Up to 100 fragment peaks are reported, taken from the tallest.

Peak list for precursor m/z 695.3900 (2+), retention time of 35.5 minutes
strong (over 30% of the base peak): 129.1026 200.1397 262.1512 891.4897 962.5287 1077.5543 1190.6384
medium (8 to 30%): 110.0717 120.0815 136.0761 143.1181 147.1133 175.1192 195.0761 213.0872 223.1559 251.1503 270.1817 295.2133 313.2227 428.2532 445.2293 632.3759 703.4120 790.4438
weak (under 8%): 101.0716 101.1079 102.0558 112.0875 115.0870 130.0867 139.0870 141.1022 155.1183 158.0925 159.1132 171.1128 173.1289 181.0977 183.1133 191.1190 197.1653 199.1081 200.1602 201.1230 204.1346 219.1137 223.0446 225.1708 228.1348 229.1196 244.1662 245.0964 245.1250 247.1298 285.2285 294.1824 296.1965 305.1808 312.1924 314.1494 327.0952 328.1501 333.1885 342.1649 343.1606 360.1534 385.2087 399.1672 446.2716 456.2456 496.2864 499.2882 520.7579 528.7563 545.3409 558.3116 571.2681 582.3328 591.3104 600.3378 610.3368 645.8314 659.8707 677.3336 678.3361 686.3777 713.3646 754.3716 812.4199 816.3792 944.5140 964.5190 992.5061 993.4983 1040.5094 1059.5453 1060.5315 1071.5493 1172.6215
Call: AKIDATSASVLASR (0.99)
Modifications: none | Formula: C58H104N18O21 | Explained intensity: 51% | Bond coverage: 13 of 13 | Source protein: Protein disulfide-isomerase A4 (PDIA4, P13667) | Species: Homo sapiens | Measured neutral mass: 1388.765 Da | Order taken from the database: none
Peak assignments: immonium K = 101.1079, immonium R-NH3 = 112.0875, y1-NH3 = 158.0925, y1 = 175.1192, b2-NH3 = 183.1133, b2 = 200.1397, ID-CO internal = 201.1230, ID internal = 229.1196, y2-NH3 = 245.1250, y2 = 262.1512, a3 = 285.2285, b3-H2O = 295.2133, b3-NH3 = 296.1965, b3 = 313.2227, y3 = 333.1885, b4 = 428.2532, y4 = 446.2716, b5 = 499.2882, y5 = 545.3409, b6 = 600.3378, y6 = 632.3759, y13 2+ = 659.8707, prec-H2O 2+ = 686.3777, y7 = 703.4120, y8 = 790.4438, y9 = 891.4897, b10 = 944.5140, y10 = 962.5287, y11-H2O = 1059.5453, y11-NH3 = 1060.5315, y11 = 1077.5543, y12-H2O = 1172.6215, y12 = 1190.6384

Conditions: The analysed material came from Homo sapiens. Sample details: material: liver tissue; method: LC-MS/MS, Q Exactive HF. The data were collected using HCD fragmentation.